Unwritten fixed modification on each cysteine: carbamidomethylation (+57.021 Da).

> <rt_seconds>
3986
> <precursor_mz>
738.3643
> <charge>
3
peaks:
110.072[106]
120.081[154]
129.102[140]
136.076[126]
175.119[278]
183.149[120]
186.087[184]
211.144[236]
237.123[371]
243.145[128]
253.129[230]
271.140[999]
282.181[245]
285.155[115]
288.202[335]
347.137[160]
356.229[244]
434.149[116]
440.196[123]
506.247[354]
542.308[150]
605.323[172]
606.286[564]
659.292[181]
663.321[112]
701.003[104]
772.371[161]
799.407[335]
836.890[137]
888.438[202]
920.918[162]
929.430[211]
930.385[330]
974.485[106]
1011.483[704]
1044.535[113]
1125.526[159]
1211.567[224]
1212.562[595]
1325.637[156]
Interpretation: IK[+114.0429]WSCVISNPDGHTSELR
P(correct): 99%
Modified residues: a diglycine remnant of ubiquitin on K2
Calculated mass: 2212.0695 Da
Intensity explained: 47%
Backbone bonds with an ion: 10 of 17
Protein: Thioredoxin binding protein TBP-2/VDUP1 (A0A0F7SMM4)
Organism: Phaffia rhodozyma
Measured neutral mass: 2212.071 Da
Order not shown by the fragments: I1-K2, S4-V6, P10-D11, G12-H13, T14-E16
Peak identities:
m/z 175.119: y1
m/z 288.202: y2
m/z 605.323: y5
m/z 799.407: y7
m/z 1011.483: y9
m/z 506.247: y9++
m/z 1125.526: y10
m/z 1212.562: y11
m/z 1325.637: y12
m/z 663.321: y12++
m/z 929.430: y16++
m/z 356.229: b2
m/z 542.308: b3
m/z 888.438: b6
m/z 920.918: y16-NH3++
m/z 347.137: int. SCV
m/z 434.149: int. WSC
m/z 110.072: immonium H

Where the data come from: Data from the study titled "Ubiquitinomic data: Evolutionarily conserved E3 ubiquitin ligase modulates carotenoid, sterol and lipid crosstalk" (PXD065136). Organism(s): Phaffia rhodozyma. Experimental condition: strain: CBS 6938; material: cells; time: 12 h culture; extract: K-ε-GG ubiquitin remnant peptide enrichment. The sample was digested using trypsin. Instrument: Q Exactive HF-X (fragmentation by HCD).